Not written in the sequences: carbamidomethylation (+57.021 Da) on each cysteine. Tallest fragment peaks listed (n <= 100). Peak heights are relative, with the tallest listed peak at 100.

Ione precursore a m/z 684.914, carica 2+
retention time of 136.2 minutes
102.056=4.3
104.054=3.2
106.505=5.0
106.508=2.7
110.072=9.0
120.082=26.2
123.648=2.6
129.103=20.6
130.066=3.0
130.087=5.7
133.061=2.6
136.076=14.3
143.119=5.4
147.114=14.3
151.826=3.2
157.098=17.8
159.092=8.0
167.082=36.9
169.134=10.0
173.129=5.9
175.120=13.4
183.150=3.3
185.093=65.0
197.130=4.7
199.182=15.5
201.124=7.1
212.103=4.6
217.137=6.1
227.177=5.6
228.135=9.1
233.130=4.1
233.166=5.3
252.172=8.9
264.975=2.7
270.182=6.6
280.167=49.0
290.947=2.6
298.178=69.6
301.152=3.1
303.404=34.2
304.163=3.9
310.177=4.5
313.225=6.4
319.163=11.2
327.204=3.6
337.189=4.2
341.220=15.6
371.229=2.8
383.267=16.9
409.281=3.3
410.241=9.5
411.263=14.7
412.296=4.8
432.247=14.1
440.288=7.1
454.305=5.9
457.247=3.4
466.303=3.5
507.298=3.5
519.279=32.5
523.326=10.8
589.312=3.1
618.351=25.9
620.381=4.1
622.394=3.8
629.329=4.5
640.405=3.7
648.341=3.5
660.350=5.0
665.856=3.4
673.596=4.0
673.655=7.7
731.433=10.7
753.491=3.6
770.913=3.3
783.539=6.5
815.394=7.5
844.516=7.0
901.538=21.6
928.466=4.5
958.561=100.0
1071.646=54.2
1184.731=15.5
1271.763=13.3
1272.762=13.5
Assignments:
| m/z | ion |
|---|---|
| 147.114 | y1 +K |
| 319.163 | y3 +GD |
| 432.247 | y4 +I |
| 519.279 | y5 +S |
| 618.351 | y6 +V |
| 731.433 | y7 +I |
| 844.516 | y8 +L |
| 901.538 | y9 +G |
| 958.561 | y10 +G |
| 1071.646 | y11 +I |
| 1184.731 | y12 +I |
| 1271.763 | y13 +S |
| 185.093 | b2 +PS |
| 298.178 | b3 +I |
| 411.263 | b4 +I |
| 129.103 | y1-H2O |
| 130.087 | y1-NH3 |
| 301.152 | y3-H2O |
| 167.082 | b2-H2O |
| 280.167 | b3-H2O |
| 507.298 | b6-H2O |
| 620.381 | b7-H2O |
| 157.098 | a2 |
| 270.182 | a3 |
| 383.267 | a4 |
| 173.129 | internal-SI-CO |
| 199.182 | internal-II-CO |
| 201.124 | internal-SI |
| 227.177 | internal-II |
| 228.135 | internal-IGG |
| 341.220 | internal-IIGG |
| 371.229 | internal-SIIG |
| 1272.762 | y13 13C |
Candidates, best first:
1. PSIIGGLIVSIGDK [0.99]
PTMs: none; Elemental formula: C62H109N15O19; Explained intensity: 69%; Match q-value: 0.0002; Residues whose order the peaks leave open: G12-D13

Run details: The biological source of the sample is Drosophila melanogaster. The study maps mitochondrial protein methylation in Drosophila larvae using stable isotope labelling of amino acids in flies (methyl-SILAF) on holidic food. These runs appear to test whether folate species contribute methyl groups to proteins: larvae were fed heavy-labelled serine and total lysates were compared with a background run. Protein digestion was performed with trypsin. Method used for fragmentation: HCD.